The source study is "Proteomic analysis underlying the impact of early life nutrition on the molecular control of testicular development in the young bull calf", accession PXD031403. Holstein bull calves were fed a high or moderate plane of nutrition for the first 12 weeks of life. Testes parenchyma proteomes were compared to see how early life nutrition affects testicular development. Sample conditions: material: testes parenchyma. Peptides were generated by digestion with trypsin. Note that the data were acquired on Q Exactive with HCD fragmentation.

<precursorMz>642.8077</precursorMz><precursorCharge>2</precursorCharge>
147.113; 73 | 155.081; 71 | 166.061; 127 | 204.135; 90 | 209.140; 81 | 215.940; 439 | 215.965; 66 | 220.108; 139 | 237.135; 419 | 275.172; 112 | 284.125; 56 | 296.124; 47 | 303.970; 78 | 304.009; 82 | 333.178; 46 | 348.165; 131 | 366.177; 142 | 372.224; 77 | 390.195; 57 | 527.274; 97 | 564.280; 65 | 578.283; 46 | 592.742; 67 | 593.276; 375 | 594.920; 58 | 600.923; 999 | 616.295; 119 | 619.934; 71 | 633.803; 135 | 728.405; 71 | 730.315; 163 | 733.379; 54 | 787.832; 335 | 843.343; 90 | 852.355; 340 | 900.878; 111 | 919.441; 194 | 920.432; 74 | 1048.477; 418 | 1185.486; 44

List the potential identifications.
{"VHEGETIEDGAK": "99%"}

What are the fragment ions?
y1 at 147.113 | a2 at 209.140 | b2 at 237.135 | y3 at 275.172 | b3-H2O at 348.165 | b3 at 366.177 | y4 at 390.195 | y11++ at 593.276 | precursor-H2O++ at 633.803 | y7 at 733.379 | y9 at 919.441 | y10 at 1048.477